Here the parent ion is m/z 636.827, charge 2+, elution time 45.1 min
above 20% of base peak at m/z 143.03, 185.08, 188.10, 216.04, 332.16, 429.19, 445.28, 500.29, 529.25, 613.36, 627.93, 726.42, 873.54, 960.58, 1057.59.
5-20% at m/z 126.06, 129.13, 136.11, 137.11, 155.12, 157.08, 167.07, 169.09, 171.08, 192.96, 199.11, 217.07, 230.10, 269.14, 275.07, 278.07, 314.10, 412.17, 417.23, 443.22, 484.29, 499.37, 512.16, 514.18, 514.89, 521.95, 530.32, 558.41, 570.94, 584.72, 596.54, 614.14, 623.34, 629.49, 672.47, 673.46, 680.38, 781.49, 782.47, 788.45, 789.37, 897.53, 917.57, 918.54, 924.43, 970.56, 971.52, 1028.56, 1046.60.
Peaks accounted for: 155.12 y1 | 269.14 y2 | 429.19 y3 | 500.29 y4 | 613.36 y5 | 726.42 y6 | 873.54 y7 | 960.58 y8 | 1057.59 y9 | 216.04 b2 | 137.11 y1-H2O | 412.17 y3-NH3 | 199.11 b2-NH3 | 188.10 a2 | 529.25 b5-H2O or y9++ | 627.93 parent-H2O++
Sequences that fit: {"NTPSFLIAC[Carbamidomethyl]NK[Label:13C(6)15N(2)]": "99%"}
Chemical formula: C49[13C]6H89N13[15N]2O17S | Calculated mass: 1271.6424 Da | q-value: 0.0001 | Protein: Signal recognition particle receptor subunit beta (SRPRB, Q9Y5M8) | Position in protein: 171-181 | Taxon: Homo sapiens | Measured neutral mass: 1271.639 Da

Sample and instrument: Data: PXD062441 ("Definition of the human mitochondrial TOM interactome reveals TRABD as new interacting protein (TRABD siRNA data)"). Sample: Homo sapiens. Sample details: strain: HEK293 Flp-In T-REx; material: whole cell lysate; medium: SILAC DMEM high glucose with 10% dialyzed FBS; time: 72 h after siRNA transfection; silac mix: TRABD siRNA versus non-targeting siRNA. Peptides were produced with trypsin as the protease. Recorded with HCD fragmentation (instrument: Orbitrap Ascend). Fragments were measured at unit resolution, so match them within 0.5 m/z.